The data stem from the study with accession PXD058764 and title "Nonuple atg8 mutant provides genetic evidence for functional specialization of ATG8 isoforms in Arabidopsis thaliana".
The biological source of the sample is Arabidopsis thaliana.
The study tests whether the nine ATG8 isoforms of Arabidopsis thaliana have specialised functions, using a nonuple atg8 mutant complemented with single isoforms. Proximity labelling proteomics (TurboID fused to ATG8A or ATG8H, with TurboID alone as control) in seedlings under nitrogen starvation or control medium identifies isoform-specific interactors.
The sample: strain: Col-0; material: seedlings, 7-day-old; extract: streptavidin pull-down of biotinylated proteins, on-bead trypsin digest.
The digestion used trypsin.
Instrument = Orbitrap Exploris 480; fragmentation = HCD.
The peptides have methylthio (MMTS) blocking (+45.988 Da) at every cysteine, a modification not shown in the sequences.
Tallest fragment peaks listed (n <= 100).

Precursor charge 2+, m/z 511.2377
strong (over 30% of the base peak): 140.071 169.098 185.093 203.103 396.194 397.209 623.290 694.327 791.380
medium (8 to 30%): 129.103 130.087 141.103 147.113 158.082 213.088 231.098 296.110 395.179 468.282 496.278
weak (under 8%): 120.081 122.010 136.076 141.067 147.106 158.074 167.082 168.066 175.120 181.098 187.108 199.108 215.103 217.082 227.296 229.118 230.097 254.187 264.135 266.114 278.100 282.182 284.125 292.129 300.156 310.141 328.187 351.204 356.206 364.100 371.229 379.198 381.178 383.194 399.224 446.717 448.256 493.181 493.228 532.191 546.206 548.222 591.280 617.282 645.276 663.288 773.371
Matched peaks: [(129.103, "y1-H2O"), (130.087, "y1-NH3"), (141.103, "internal-PA-CO"), (147.113, "y1"), (169.098, "internal-PA"), (181.098, "internal-TP-H2O"), (187.108, "internal-DV-CO"), (199.108, "internal-TP"), (203.103, "a2"), (213.088, "b2-H2O"), (215.103, "internal-DV"), (229.118, "internal-ID"), (231.098, "b2"), (278.100, "y2-H2O"), (282.182, "internal-PAI"), (296.110, "y2"), (300.156, "a3"), (310.141, "b3-H2O"), (328.187, "internal-IDV"), (364.100, "internal-DVC"), (381.178, "b4-H2O"), (395.179, "y3"), (396.194, "y7²⁺"), (397.209, "internal-PAID"), (399.224, "internal-AIDV"), (446.717, "y8²⁺"), (493.181, "y4-NH3"), (496.278, "internal-PAIDV"), (623.290, "y5"), (645.276, "internal-PAIDVC"), (694.327, "y6"), (773.371, "y7-H2O"), (791.380, "y7")]
Proposed sequence: ETPAIDVCK (prob. 99%)
Chemical formula: C42H72N10O15S2
Calculated monoisotopic mass: 1020.4620 Da
Explained intensity: 76%
Cleavages seen: 7 of 8
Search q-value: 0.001
Order not shown by the fragments: I5-D6